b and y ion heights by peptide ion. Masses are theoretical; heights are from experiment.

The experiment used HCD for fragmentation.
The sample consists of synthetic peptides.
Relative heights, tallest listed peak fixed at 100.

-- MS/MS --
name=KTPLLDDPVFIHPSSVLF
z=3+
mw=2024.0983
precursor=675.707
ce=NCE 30
m/e,I(rel),annotation
166.086,100,y1
230.150,6,b2
279.170,22,y2
440.287,1,b4
440.742,2,b8 2+
553.371,2,b5
649.356,1,y6
668.398,3,b6
688.882,12,b12 2+
737.409,1,b13 2+
780.925,4,b14 2+
783.425,13,b7
786.414,1,y7
824.441,18,b15 2+
873.975,34,b16 2+
880.477,1,b8
899.499,1,y8
930.517,42,b17 2+
979.546,3,b9
1046.567,4,y9
1126.614,2,b10
1239.698,5,b11
1376.757,6,b12

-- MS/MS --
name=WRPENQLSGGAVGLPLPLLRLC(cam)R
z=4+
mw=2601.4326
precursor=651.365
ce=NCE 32
m/e,I(rel),annotation
175.119,12,y1
342.167,5,b5 2+
343.188,7,b2
379.902,3,y9 3+
406.196,15,b6 2+
462.738,13,b7 2+
464.281,5,y7 2+
506.254,7,b8 2+
563.275,6,b10 2+
569.350,58,y9 2+
598.794,5,b11 2+
625.892,10,y10 2+
654.403,100,y11 2+
683.326,6,b5
703.937,41,y12 2+
733.381,3,b14 2+
739.455,10,y13 2+
767.966,21,y14 2+
796.477,49,y15 2+
811.385,35,b6
839.993,88,y16 2+
896.535,11,y17 2+
924.469,10,b7
1196.581,5,b11

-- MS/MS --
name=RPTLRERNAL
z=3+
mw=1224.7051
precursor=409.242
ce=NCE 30
m/e,I(rel),annotation
132.102,20,y1
203.139,4,y2
254.161,8,b2
312.701,7,b5 2+
355.209,12,b3
377.222,9,b6 2+
436.259,3,y7 2+
455.272,5,b7 2+
468.293,9,b4
473.283,6,y4
486.783,3,y8 2+
535.309,100,y9 2+
602.326,10,y5

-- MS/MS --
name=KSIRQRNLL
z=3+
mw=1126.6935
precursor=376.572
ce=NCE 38
m/e,I(rel),annotation
132.102,14,y1
245.186,6,y2
307.193,7,b5 2+
400.248,18,y6 2+
442.265,3,b7 2+
456.791,14,y7 2+
500.307,100,y8 2+
515.330,7,y4
613.378,3,b5
643.389,24,y5

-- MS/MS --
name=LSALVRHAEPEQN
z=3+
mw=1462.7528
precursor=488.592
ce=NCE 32
m/e,I(rel),annotation
133.061,100,y1
201.123,19,b2
261.119,3,y2
272.160,12,b3
385.245,4,b4
389.240,7,b7 2+
424.759,9,b8 2+
487.215,3,y4
489.280,29,b9 2+
537.806,8,b10 2+
602.328,9,b11 2+
640.414,6,b6
848.510,4,b8
977.553,19,b9

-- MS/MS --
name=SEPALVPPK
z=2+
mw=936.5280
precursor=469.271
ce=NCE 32
m/e,I(rel),annotation
147.113,40,y1
217.082,24,b2
244.166,25,y2
341.218,100,y3
361.234,77,y7 2+
440.287,7,y4
553.371,10,y5
624.408,20,y6
721.461,34,y7

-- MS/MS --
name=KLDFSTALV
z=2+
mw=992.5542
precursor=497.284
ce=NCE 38
m/e,I(rel),annotation
118.086,100,y1
231.170,44,y2
242.186,6,b2
357.213,28,b3
504.282,16,b4
591.314,9,b5
692.361,24,b6
763.398,52,b7
876.483,6,b8

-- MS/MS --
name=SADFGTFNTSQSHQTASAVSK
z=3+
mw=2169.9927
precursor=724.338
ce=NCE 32
m/e,I(rel),annotation
147.113,42,y1
159.076,50,b2
234.145,68,y2
274.103,100,b3
333.213,17,y3
404.250,12,y4
421.172,11,b4
491.282,19,y5
562.320,12,y6
615.807,16,y12 2+
663.367,20,y7
666.331,16,y13 2+
723.353,20,y14 2+
791.426,27,y8
796.887,40,y15 2+
847.411,21,y16 2+
875.921,51,y17 2+
928.485,21,y9
1015.517,20,y10
1230.607,17,y12

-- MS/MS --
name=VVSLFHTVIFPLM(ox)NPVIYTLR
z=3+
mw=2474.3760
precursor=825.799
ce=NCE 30
m/e,I(rel),annotation
175.119,11,y1
199.144,3,b2
286.176,2,b3
288.203,3,y2
389.251,9,y3
431.263,18,y7 2+
442.255,2,b8 2+
552.314,27,y4
561.802,2,y9 2+
572.332,3,b10 2+
618.344,2,y10 2+
620.858,11,b11 2+
665.398,33,y5
666.871,38,y11 2+
677.400,2,b12 2+
683.388,7,b6
740.405,16,y12 2+
764.466,16,y6
784.435,18,b7
861.519,100,y7
883.504,37,b8
975.562,69,y8
996.588,69,b9
1122.598,23,y9
1143.656,65,b10
1235.682,3,y10
1332.734,10,y11
1353.793,6,b12

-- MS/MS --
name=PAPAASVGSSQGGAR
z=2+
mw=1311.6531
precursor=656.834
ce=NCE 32
m/e,I(rel),annotation
169.097,60,b2
175.119,13,y1
266.150,9,b3
337.187,20,b4
360.199,4,y4
408.224,24,b5
495.256,4,b6
572.789,100,y13 2+
575.290,9,y6
608.307,13,y14 2+
662.322,14,y7
719.343,81,y8
818.411,26,y9
905.444,52,y10
976.481,42,y11
1047.518,22,y12
1144.571,39,y13
1215.608,6,y14